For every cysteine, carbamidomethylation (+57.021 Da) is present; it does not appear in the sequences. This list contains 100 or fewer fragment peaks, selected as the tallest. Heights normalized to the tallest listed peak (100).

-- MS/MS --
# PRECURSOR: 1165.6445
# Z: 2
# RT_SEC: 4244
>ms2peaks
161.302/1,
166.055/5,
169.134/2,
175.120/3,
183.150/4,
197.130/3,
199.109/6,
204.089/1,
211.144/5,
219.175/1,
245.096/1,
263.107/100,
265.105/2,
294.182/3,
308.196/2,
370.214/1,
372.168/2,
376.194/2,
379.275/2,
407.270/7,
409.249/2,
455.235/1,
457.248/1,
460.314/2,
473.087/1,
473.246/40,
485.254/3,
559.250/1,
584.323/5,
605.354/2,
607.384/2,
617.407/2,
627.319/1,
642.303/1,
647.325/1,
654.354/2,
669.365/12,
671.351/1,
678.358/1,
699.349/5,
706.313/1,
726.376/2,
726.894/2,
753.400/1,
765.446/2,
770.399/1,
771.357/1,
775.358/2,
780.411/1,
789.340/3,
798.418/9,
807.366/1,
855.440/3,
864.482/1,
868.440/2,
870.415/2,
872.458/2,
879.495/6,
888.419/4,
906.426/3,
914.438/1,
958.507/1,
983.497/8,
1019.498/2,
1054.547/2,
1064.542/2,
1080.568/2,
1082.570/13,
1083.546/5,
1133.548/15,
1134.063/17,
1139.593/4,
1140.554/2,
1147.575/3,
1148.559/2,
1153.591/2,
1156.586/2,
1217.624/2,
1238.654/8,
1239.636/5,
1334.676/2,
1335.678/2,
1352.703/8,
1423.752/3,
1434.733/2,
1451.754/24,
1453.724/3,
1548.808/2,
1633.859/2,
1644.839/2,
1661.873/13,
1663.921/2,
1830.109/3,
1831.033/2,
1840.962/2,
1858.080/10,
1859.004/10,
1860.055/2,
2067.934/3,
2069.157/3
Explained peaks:
| m/z | ion |
|---|---|
| 166.055 | y1 |
| 263.107 | y2 |
| 376.194 | y3 |
| 473.246 | y4 |
| 669.365 | y6 |
| 879.495 | y8 |
| 372.168 | b3 |
| 485.254 | b4 |
| 584.323 | b5 |
| 699.349 | b6 |
| 798.418 | b7 |
| 855.440 | b8 |
| 983.497 | b9 |
| 1082.570 | b10 |
| 1139.593 | b11 |
| 1238.654 | b12 |
| 1352.703 | b13 |
| 1451.754 | b14 |
| 726.376 | b14 2+ |
| 1548.808 | b15 |
| 199.109 | y2-CH4SO |
| 245.096 | y2-H2O |
| 409.249 | y4-CH4SO |
| 455.235 | y4-H2O |
| 780.411 | b7-H2O |
| 1064.542 | b10-H2O |
| 1334.676 | b13-H2O |
| 1335.678 | b13-NH3 |
| 1434.733 | b14-NH3 |
| 671.351 | a6 |
| 169.134 | int(VP-CO) |
| 183.150 | int(PI-CO) |
| 197.130 | int(VP) |
| 211.144 | int(PI) |
| 294.182 | int(PVP) |
| 308.196 | int(PIP) |
| 407.270 | int(VPIP) |
| 617.407 | int(PIPVPL) |
Candidate sequences:
#1 YAHLVDVGQVGVNVPIPVPLPM[+15.9949] - 75%
#2 YAHLVDVGQVGVNVPIPVPLP[+15.9949]M - 25%
Organism: Homo sapiens | Neutral mass: 2329.274 Da

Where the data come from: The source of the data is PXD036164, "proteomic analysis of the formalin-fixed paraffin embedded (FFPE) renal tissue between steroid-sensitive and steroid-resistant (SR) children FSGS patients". Biological source: Homo sapiens. FFPE sections deparaffinized (xylene, ethanol series), lysed/reduced/alkylated at 99°C, trypsin digested, C18 desalted; EASY-nLC 1200 C18 75 min gradient on Q Exactive HF-X, DDA, HCD. Sample conditions: material: kidney biopsy, formalin-fixed paraffin-embedded; clinical group: focal segmental glomerulosclerosis (children). Proteins were subjected to digestion with trypsin. For these spectra the fragmentation method was HCD.